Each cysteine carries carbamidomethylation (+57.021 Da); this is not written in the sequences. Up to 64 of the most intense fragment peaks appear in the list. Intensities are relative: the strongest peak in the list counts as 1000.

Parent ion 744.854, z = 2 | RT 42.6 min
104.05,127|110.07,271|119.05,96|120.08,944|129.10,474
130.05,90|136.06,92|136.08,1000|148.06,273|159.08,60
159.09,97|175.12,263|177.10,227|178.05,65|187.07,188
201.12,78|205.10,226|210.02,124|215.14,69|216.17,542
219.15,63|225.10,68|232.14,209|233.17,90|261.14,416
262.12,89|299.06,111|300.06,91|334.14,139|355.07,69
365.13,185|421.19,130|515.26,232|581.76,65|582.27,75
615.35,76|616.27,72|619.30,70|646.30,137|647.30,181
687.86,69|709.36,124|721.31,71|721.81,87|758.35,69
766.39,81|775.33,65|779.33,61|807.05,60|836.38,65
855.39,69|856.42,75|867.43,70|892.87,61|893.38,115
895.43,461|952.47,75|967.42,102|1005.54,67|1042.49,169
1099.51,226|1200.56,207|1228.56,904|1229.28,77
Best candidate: IREYFGEFGEIE (prob. 0.99)
Calculated monoisotopic mass: 1487.6933 Da; Backbone bonds with an ion: 7 of 11; Protein: Heterogeneous nuclear ribonucleoprotein A/B (HNRNPAB, Q99729); Position in protein: 170-181; Neutral mass: 1487.693 Da; Termini: one end was not made by the enzyme
Ions assigned: Y immonium 136.08; F immonium 120.08; b10 1228.56; b7 895.43; y2 261.14; y1 148.06; FG-CO internal 177.10; FG internal 205.10; b9 1099.51; a10 1200.56; GE internal 187.07; b8 1042.49; FGE internal 334.14; b5 709.36; y1-H2O 130.05; b6 766.39; a7 867.43; GE-CO internal 159.08

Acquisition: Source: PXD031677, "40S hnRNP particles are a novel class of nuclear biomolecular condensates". The sample material stems from Homo sapiens. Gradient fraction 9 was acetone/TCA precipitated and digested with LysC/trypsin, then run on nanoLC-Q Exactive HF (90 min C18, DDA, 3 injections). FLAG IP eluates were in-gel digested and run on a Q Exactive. Enzyme: trypsin.